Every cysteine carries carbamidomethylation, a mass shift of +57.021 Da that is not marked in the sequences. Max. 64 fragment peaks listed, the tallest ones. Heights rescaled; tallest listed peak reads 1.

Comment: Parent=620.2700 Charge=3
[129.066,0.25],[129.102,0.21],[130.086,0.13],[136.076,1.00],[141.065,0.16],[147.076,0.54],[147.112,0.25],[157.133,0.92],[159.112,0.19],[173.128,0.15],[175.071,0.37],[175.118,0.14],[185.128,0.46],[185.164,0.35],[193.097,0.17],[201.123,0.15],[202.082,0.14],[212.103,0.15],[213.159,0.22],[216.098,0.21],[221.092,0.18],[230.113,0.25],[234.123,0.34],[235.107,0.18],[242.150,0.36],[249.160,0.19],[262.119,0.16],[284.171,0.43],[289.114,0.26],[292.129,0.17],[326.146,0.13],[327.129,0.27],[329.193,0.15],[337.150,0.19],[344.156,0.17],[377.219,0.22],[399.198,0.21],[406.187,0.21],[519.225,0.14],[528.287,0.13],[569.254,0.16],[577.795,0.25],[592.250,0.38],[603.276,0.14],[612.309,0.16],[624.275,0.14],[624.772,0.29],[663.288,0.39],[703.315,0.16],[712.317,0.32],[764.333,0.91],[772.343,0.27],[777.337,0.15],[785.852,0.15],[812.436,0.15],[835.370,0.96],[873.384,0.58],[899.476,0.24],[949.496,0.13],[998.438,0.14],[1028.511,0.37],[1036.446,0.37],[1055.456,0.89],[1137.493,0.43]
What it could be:
  SSNFGTQTYTCNVDHK	confident, 99%
Mods: only the fixed ones | Formula: C77H115N23O29S | Mass error: -3.8 ppm | Matched intensity: 35% | Backbone bonds with an ion: 11 of 15 | From protein: Immunoglobulin heavy constant gamma 2 (IGHG2, P01859) | Residues the ladder does not order: G5-Q7, N12-V13
Assignments: {"129.102": "y(1)-H2O", "130.086": "y(1)-NH3", "136.076": "immonium Y", "147.076": "a(2)", "147.112": "y(1)", "175.071": "b(2)", "284.171": "y(2)", "289.114": "b(3)", "399.198": "y(3)", "569.254": "y(9)²⁺", "612.309": "y(5)", "624.275": "y(10)-H2O²⁺", "624.772": "y(10)-NH3²⁺", "703.315": "y(12)-H2O²⁺", "712.317": "y(12)²⁺", "772.343": "y(6)", "777.337": "y(13)-NH3²⁺", "785.852": "y(13)²⁺", "873.384": "y(7)", "1036.446": "y(8)", "1137.493": "y(9)"}

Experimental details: Sample origin: Homo sapiens. Recorded for this sample: material: serum antibodies; clinical group: pemphigus; extract: desmoglein affinity column unbound fraction; method: LC-MS/MS, Q Exactive Plus. Fragmentation used: HCD.